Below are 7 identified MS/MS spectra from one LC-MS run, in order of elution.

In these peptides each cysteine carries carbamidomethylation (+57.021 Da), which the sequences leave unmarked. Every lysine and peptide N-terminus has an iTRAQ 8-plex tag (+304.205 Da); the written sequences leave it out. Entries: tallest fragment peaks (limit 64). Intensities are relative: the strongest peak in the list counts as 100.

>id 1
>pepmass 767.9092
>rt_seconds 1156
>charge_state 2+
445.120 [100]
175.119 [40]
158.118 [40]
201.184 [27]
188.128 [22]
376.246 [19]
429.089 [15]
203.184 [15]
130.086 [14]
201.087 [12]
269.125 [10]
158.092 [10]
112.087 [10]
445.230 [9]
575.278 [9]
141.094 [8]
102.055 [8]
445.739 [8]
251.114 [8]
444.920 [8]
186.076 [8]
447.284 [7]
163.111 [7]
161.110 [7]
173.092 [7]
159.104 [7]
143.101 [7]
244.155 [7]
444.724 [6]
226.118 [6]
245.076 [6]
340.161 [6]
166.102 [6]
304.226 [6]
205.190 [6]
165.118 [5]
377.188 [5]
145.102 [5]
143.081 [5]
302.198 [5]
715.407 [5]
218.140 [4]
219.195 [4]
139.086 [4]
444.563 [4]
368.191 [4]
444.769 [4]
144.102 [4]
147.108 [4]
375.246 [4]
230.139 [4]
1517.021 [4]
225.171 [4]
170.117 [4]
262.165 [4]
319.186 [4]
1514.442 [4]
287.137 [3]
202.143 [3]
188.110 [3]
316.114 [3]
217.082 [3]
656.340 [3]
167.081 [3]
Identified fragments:
- 175.12: y1
- 575.28: y5
- 376.25: b1
- 447.28: b2
- 158.09: y1-NH3
- 287.14: y2-NH3
- 715.41: b4-NH3
- 102.06: imm(E)
- 112.09: imm(R-NH3)
Rank 1: AAERIDEAAER, 90%
Modified residues: only the fixed ones | Share of listed intensity explained: 18% | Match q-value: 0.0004 | Source protein: Xaa-Arg dipeptidase (Pm20d2, D4AAB5)

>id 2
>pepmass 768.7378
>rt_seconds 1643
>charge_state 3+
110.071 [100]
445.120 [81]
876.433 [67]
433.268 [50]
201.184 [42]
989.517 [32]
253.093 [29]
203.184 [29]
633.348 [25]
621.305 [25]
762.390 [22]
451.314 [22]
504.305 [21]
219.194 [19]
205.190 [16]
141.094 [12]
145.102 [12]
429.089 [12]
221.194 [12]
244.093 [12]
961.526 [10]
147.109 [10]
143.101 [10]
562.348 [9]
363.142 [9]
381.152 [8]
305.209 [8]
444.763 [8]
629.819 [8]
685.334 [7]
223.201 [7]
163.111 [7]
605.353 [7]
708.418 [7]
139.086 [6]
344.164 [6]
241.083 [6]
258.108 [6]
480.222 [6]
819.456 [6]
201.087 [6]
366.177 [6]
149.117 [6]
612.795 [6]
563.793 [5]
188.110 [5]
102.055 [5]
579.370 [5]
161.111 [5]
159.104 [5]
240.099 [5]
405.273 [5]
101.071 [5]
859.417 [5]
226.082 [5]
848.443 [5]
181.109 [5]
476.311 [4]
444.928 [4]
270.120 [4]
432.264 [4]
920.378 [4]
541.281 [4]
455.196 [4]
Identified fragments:
- 451.31: y1
- 579.37: y2
- 708.42: y3
- 433.27: b1
- 504.31: b2
- 633.35: b3
- 762.39: b4
- 876.43: b5
- 989.52: b6
- 563.79: b7++
- 621.31: b8++
- 685.33: b9++
- 562.35: y2-NH3
- 819.46: y4-NH3
- 612.80: b8-NH3++
- 405.27: a1
- 476.31: a2
- 605.35: a3
- 848.44: a5
- 961.53: a6
- 201.09: internal AE
- 226.08: internal EN-H2O
- 240.10: internal QE-H2O
- 244.09: internal EN
- 253.09: internal HD
- 258.11: internal QE
- 366.18: internal LHD
- 381.15: internal HDQ
- 480.22: internal NLHD
- 101.07: imm(Q)
- 102.06: imm(E)
- 110.07: imm(H)
- 305.21: whole tag
Rank 1: QAEENLHDQVQEQK, 99%
Modified residues: only the fixed ones | Share of listed intensity explained: 60% | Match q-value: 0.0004 | Source protein: Early endosome antigen 1 (Eea1, A0A8I6AIN6)

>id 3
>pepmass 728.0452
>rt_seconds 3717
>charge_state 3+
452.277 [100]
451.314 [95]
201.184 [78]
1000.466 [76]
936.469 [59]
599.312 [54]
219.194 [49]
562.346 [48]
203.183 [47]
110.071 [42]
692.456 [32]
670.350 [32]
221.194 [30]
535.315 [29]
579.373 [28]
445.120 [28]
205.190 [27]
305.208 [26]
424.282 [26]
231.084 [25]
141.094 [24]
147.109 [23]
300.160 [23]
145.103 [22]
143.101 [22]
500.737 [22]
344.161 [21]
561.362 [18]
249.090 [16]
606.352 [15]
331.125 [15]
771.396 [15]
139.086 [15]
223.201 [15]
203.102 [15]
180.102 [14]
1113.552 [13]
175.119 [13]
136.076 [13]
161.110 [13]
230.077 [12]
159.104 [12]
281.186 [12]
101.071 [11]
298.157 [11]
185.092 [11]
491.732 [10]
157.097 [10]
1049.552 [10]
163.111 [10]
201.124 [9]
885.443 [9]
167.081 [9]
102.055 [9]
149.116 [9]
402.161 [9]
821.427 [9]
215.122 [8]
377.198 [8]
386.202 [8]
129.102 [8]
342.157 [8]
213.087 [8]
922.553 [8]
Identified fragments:
- 451.31: y1
- 579.37: y2
- 692.46: y3
- 922.55: y5
- 452.28: b1
- 599.31: b2
- 670.35: b3
- 771.40: b4
- 885.44: b5
- 1000.47: b6
- 1113.55: b7
- 561.36: y2-H2O
- 562.35: y2-NH3
- 535.32: b2-CH4SO
- 606.35: b3-CH4SO
- 936.47: b6-CH4SO
- 1049.55: b7-CH4SO
- 424.28: a1
- 331.13: internal TND
- 402.16: internal ATND
- 101.07: imm(Q)
- 102.06: imm(E)
- 305.21: whole tag
Rank 1: FM(ox)ATNDLM(ox)TELQK, 99%
Modified residues: oxidation on M2 and oxidation on M8 | Share of listed intensity explained: 49% | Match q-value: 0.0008 | Source protein: Cullin-associated NEDD8-dissociated protein 1 (Cand1, P97536)

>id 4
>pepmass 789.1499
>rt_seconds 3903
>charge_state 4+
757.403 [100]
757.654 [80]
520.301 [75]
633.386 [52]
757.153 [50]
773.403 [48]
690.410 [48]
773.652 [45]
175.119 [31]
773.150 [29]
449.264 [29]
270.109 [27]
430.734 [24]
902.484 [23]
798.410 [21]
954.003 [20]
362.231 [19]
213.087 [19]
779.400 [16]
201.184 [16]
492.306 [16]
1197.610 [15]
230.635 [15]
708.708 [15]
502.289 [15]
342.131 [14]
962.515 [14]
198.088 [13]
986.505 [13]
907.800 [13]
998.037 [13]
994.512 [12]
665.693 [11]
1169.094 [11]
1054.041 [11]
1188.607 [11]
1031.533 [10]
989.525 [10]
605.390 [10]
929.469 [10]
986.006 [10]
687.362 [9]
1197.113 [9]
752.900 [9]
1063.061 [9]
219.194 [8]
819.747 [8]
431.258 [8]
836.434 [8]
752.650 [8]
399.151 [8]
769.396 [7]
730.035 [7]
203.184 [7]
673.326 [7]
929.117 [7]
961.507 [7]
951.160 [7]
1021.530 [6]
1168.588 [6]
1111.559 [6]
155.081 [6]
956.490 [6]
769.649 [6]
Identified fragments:
- 175.12: y1
- 230.64: y3++
- 998.04: y16++
- 665.69: y16+++
- 362.23: b1
- 449.26: b2
- 520.30: b3
- 633.39: b4
- 690.41: b5
- 902.48: b7
- 1031.53: b8
- 673.33: y5-NH3
- 989.53: y16-NH3++
- 431.26: b2-H2O
- 502.29: b3-H2O
- 492.31: a3
- 605.39: a4
- 773.15: parent-CH4SO++++
- 270.11: internal GPD
- 342.13: internal PDE
- 399.15: internal GPDE
- 773.40: parent-CH4SO++++ M+1
- 773.65: parent-CH4SO++++ M+2
Rank 1: GSALGPDEAGGELERLM(ox)VTM(ox)LTERER, 90%
Modified residues: oxidation on M17 and oxidation on M20 | Share of listed intensity explained: 47% | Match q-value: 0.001

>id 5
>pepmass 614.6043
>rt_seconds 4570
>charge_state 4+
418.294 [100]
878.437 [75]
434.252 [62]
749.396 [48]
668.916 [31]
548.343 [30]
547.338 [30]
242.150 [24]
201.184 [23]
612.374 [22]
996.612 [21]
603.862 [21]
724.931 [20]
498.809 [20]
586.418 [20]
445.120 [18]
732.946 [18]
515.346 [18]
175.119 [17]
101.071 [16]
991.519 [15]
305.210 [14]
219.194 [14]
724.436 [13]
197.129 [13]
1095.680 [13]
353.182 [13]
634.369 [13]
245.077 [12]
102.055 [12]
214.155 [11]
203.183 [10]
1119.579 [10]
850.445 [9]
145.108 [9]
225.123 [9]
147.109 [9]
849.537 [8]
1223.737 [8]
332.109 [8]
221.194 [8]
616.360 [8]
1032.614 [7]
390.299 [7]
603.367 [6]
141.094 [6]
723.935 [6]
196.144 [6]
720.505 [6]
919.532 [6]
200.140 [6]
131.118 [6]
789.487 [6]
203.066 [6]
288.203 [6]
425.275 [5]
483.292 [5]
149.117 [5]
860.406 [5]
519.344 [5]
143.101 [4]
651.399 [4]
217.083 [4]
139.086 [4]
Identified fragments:
- 175.12: y1
- 288.20: y2
- 720.51: y3
- 849.54: y4
- 425.28: y4++
- 996.61: y5
- 498.81: y5++
- 1095.68: y6
- 548.34: y6++
- 1223.74: y7
- 612.37: y7++
- 668.92: y8++
- 732.95: y9++
- 789.49: y10++
- 434.25: b1
- 547.34: b2
- 634.37: b3
- 749.40: b4
- 878.44: b5
- 991.52: b6
- 1119.58: b7
- 603.37: y7-H2O++
- 603.86: y7-NH3++
- 723.94: y9-H2O++
- 724.44: y9-NH3++
- 616.36: b3-H2O
- 519.34: a2
- 850.45: a5
- 203.07: internal SD
- 214.16: internal IQ-CO
- 217.08: internal DE-CO
- 242.15: internal IQ
- 245.08: internal DE
- 332.11: internal SDE
- 483.29: internal IQIQ
- 101.07: imm(Q)
- 102.06: imm(E)
- 305.21: whole tag
- 724.93: y9-NH3++ M+1
Rank 1: ELSDEIQIQVFEKLR, 99%
Modified residues: only the fixed ones | Share of listed intensity explained: 67% | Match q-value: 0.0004 | Source protein: Nuclear pore membrane glycoprotein 210 (Nup210, P11654)

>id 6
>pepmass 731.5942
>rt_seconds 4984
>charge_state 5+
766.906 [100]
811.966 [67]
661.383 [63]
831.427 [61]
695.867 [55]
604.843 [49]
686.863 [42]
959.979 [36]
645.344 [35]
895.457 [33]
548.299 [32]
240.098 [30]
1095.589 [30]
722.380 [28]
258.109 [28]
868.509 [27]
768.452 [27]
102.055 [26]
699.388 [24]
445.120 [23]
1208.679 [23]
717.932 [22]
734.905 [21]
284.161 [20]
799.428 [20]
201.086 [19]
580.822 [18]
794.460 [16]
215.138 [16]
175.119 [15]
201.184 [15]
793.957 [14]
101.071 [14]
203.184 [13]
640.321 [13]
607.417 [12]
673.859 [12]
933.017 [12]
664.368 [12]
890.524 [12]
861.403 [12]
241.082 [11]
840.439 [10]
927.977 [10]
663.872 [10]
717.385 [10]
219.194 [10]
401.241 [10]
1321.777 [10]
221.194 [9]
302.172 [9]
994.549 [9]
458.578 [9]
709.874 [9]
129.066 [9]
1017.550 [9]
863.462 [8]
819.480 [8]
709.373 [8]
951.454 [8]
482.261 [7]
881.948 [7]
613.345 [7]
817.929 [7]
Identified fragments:
- 175.12: y1
- 607.42: y2
- 994.55: y5
- 1095.59: y6
- 548.30: y6++
- 1208.68: y7
- 604.84: y7++
- 661.38: y8++
- 717.93: y9++
- 768.45: y10++
- 811.97: y11++
- 868.51: y12++
- 580.82: b7++
- 645.34: b8++
- 695.87: b9++
- 766.91: b11++
- 831.43: b12++
- 895.46: b13++
- 959.98: b14++
- 686.86: b9-H2O++
- 722.38: b10-H2O++
- 951.45: b14-NH3++
- 201.09: internal AE
- 215.14: internal TL
- 240.10: internal EQ-H2O
- 258.11: internal EQ
- 284.16: internal LST-H2O
- 302.17: internal LST
- 101.07: imm(Q)
- 102.06: imm(E)
Rank 1: M(ox)NPLRVEETAAEQELSTLILTEEEKR, 99%
Modified residues: oxidation on M1 | Share of listed intensity explained: 71% | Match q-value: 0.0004 | Source protein: CREB3 (Creb3, A0A075FKQ4)

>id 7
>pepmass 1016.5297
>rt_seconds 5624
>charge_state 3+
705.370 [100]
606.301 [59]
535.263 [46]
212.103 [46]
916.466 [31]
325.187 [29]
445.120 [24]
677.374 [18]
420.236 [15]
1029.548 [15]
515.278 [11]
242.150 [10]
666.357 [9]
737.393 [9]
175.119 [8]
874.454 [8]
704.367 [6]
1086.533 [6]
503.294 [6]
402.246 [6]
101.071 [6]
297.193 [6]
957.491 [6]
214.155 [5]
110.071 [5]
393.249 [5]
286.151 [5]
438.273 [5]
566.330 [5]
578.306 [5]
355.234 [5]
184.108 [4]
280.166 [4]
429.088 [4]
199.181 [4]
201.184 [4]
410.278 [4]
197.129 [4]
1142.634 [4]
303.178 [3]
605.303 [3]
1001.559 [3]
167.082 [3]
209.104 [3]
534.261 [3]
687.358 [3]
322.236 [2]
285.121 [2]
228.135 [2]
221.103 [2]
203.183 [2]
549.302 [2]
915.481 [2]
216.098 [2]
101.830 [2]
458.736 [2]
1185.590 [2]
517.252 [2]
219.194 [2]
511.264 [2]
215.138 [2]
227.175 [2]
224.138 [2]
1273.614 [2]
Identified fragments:
- 175.12: y1
- 303.18: y2
- 402.25: y3
- 503.29: y4
- 666.36: y5
- 737.39: y6
- 874.45: y7
- 420.24: b1
- 535.26: b2
- 606.30: b3
- 705.37: b4
- 916.47: b6
- 1029.55: b7
- 1142.63: b8
- 286.15: y2-NH3
- 957.49: y8-CH4SO
- 1086.53: y9-CH4SO
- 1185.59: y10-CH4SO
- 517.25: b2-H2O
- 687.36: b4-H2O
- 578.31: a3
- 677.37: a4
- 1001.56: a7
- 184.11: internal PN-CO
- 197.13: internal VP
- 199.18: internal LI-CO
- 209.10: internal HA
- 212.10: internal PN
- 214.16: internal IQ-CO
- 215.14: internal IT
- 216.10: internal TN
- 227.18: internal LI
- 228.14: internal NL
- 242.15: internal IQ
- 325.19: internal PNL
- 355.23: internal LIQ
- 438.27: internal PNLI
- 566.33: internal PNLIQ
- 101.07: imm(Q)
- 110.07: imm(H)
Rank 1: DDAVPNLIQLITNSVEM(ox)HAYTVQR, 99%
Modified residues: oxidation on M17 | Share of listed intensity explained: 83% | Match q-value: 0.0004 | Source protein: AP-1 complex subunit gamma (Ap1g1, A0A8I5Y697)

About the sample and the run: The origin of the sample is Rattus rattus. Sample conditions: material: INS-1E insulinoma cells; strain: INS-1E. Digestion of the proteins employed trypsin. Measured on LTQ Orbitrap Velos (HCD).